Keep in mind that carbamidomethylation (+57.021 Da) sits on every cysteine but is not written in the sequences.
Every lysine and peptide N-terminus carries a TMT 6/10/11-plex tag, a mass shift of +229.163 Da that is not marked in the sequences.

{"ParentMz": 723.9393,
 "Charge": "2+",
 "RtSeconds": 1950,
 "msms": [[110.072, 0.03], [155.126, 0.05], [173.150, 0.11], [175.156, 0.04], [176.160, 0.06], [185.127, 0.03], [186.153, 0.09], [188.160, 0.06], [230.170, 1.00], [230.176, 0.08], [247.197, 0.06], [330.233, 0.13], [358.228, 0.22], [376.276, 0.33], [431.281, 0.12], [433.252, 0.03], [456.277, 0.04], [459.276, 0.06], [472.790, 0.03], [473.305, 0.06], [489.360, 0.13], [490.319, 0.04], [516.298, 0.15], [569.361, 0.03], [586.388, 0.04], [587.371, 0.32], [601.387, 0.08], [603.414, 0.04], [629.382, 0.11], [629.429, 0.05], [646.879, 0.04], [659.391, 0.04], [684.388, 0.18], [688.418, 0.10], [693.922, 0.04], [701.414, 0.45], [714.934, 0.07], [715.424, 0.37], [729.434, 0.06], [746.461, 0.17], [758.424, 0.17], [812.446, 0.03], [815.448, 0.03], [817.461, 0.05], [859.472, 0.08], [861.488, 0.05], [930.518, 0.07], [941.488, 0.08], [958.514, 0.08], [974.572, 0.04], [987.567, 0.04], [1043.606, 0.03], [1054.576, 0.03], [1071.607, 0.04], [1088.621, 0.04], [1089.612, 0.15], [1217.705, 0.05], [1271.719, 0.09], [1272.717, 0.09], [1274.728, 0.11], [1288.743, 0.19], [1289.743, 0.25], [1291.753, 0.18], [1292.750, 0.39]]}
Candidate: SRLDQELK 99%
Mass error: +2.3 ppm; Bonds covered: 5 of 7; Protein: Small ribosomal subunit protein uS4 (RPS9, P46781); Location: 23-30; Taxon: Homo sapiens; Residues the ladder does not order: S1-R2, Q5-E6
Fragment matches:
230.170 intact tag
376.276 y1
456.277 b2-NH3
473.305 b2
489.360 y2
569.361 b3-NH3
586.388 b3
684.388 b4-NH3
701.414 b4
714.934 prec-H2O++
715.424 prec-NH3++
729.434 y4-NH3
746.461 y4
812.446 b5-NH3
861.488 y5
930.518 a6
941.488 b6-NH3
958.514 b6
974.572 y6
1043.606 a7
1054.576 b7-NH3
1071.607 b7

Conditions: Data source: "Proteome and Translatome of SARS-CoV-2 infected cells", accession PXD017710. The sample was prepared from Homo sapiens. Conditions of this sample: run type: fraction series; material: cells; fraction: 3. Protein digestion was performed with trypsin. Spectra were acquired by HCD fragmentation; the instrument was Q Exactive HF.